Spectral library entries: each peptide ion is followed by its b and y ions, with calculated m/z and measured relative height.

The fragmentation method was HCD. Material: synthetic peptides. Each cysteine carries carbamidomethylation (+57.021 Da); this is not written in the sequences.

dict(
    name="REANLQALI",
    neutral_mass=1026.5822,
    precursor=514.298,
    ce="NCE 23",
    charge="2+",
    data=[(132.10, 12, "y1"), (245.19, 22, "y2"), (292.66, 5, "b5^2"), (316.22, 4, "y3"), (356.69, 32, "b6^2"), (357.19, 9, "b3"), (392.21, 85, "b7^2"), (448.75, 21, "b8^2"), (471.23, 3, "b4"), (584.32, 6, "b5"), (712.37, 23, "b6"), (783.41, 100, "b7"), (896.49, 27, "b8")]
)

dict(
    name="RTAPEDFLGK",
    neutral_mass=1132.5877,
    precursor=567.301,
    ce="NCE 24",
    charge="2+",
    data=[(147.11, 22, "y1"), (204.13, 78, "y2"), (317.22, 21, "y3"), (329.19, 4, "b3"), (335.66, 3, "b6^2"), (409.20, 4, "b7^2"), (464.29, 71, "y4"), (555.29, 17, "b5"), (579.31, 17, "y5"), (670.32, 100, "b6"), (805.41, 4, "y7"), (817.38, 52, "b7"), (930.47, 90, "b8"), (977.49, 4, "y9"), (987.49, 43, "b9")]
)

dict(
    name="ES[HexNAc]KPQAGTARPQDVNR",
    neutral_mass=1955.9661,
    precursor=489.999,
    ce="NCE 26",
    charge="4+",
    data=[(175.12, 1, "y1"), (388.23, 7, "y3"), (470.58, 15, "y13^3"), (478.26, 3, "y8^2"), (513.28, 14, "y14^3"), (528.78, 3, "y9^2"), (557.29, 13, "y10^2"), (592.81, 12, "y11^2"), (609.98, 3, "y15^3"), (656.84, 4, "y12^2"), (705.37, 100, "y13^2"), (728.37, 3, "y6"), (769.41, 3, "y14^2")]
)

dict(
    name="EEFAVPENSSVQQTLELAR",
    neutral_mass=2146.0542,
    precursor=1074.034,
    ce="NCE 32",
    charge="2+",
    data=[(175.12, 8, "y1"), (246.16, 6, "y2"), (259.09, 34, "b2"), (359.24, 11, "y3"), (406.16, 52, "b3"), (477.20, 62, "b4"), (488.28, 9, "y4"), (576.27, 16, "b5"), (601.37, 6, "y5"), (702.41, 9, "y6"), (786.40, 40, "y14^2"), (830.47, 9, "y7"), (835.94, 5, "y15^2"), (958.53, 19, "y8"), (1057.60, 8, "y9"), (1144.63, 11, "y10"), (1231.66, 9, "y11"), (1345.71, 11, "y12"), (1474.75, 2, "y13"), (1571.80, 100, "y14"), (1670.87, 2, "y15")]
)

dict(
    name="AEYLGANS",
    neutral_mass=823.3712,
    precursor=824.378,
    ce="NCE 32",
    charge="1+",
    data=[(201.09, 60, "b2"), (220.09, 17, "y2"), (348.15, 5, "y4"), (364.15, 100, "b3"), (461.24, 14, "y5"), (477.23, 8, "b4"), (534.26, 16, "b5"), (605.29, 9, "b6"), (624.30, 7, "y6")]
)

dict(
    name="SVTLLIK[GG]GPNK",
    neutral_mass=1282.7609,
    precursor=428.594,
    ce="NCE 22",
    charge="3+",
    data=[(147.11, 6, "y1"), (187.11, 38, "b2"), (208.12, 1, "y4^2"), (261.16, 3, "y2"), (288.16, 7, "b3"), (329.19, 15, "y5^2"), (358.21, 8, "y3"), (385.73, 11, "y6^2"), (401.24, 9, "b4"), (415.23, 49, "y4"), (442.27, 32, "y7^2"), (498.81, 11, "y8^2"), (514.32, 11, "b5"), (549.34, 100, "y9^2"), (598.87, 3, "y10^2"), (627.41, 2, "b6"), (657.37, 41, "y5"), (770.45, 26, "y6"), (883.54, 36, "y7")]
)

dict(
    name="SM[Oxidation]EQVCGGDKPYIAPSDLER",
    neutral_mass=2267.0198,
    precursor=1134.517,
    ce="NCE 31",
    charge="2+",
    data=[(175.12, 19, "y1"), (235.07, 11, "b2"), (304.16, 3, "y2"), (364.12, 10, "b3"), (417.25, 33, "y3"), (492.18, 19, "b4"), (532.27, 4, "y4"), (591.24, 15, "b5"), (619.30, 4, "y5"), (716.36, 79, "y6"), (751.27, 4, "b6"), (759.38, 2, "y14^2"), (787.39, 74, "y7"), (839.40, 16, "y15^2"), (865.32, 2, "b8"), (888.93, 15, "y16^2"), (900.48, 17, "y8"), (952.96, 11, "y17^2"), (980.34, 7, "b9"), (1017.48, 10, "y18^2"), (1063.54, 8, "y9"), (1091.00, 2, "y19^2"), (1108.44, 3, "b10"), (1160.59, 100, "y10"), (1205.49, 2, "b11"), (1288.69, 34, "y11"), (1403.72, 5, "y12"), (1460.74, 9, "y13"), (1481.64, 5, "b13"), (1517.76, 20, "y14"), (1552.68, 6, "b14"), (1677.79, 27, "y15"), (1776.86, 8, "y16"), (1851.79, 3, "b17")]
)

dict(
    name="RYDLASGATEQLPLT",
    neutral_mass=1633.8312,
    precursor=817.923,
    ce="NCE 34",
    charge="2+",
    data=[(120.07, 3, "y1"), (233.15, 23, "y2"), (320.17, 4, "b2"), (330.20, 100, "y3"), (417.71, 6, "b8^2"), (435.20, 30, "b3"), (443.29, 10, "y4"), (468.23, 8, "b9^2"), (532.75, 2, "b10^2"), (548.28, 9, "b4"), (619.32, 19, "b5"), (653.33, 8, "b12^2"), (706.35, 11, "b6"), (763.37, 14, "b7"), (834.41, 37, "b8"), (935.46, 18, "b9"), (1064.50, 48, "b10"), (1192.56, 78, "b11"), (1305.64, 69, "b12")]
)

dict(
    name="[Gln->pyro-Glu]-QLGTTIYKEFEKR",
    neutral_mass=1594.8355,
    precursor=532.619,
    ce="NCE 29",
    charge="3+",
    data=[(152.11, 3, "y2^2"), (175.12, 7, "y1"), (225.12, 21, "b2"), (282.14, 2, "b3"), (290.17, 9, "y4^2"), (303.21, 14, "y2"), (354.69, 2, "y5^2"), (383.19, 16, "b4"), (418.73, 16, "y6^2"), (432.26, 9, "y3"), (484.24, 3, "b5"), (500.27, 62, "y7^2"), (556.81, 47, "y8^2"), (579.32, 18, "y4"), (597.32, 2, "b6"), (607.33, 100, "y9^2"), (657.86, 15, "y10^2"), (686.37, 79, "y11^2"), (708.37, 17, "y5"), (760.39, 1, "b7"), (836.46, 6, "y6"), (999.53, 9, "y7"), (1017.53, 4, "b9")]
)

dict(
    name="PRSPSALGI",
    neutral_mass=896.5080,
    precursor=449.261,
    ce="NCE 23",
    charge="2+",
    data=[(132.10, 19, "y1"), (189.12, 68, "y2"), (254.16, 3, "b2"), (298.66, 7, "b6^2"), (302.21, 9, "y3"), (355.20, 14, "b7^2"), (383.71, 20, "b8^2"), (525.28, 4, "b5"), (596.32, 53, "b6"), (644.36, 1, "y7"), (709.40, 100, "b7"), (766.42, 49, "b8")]
)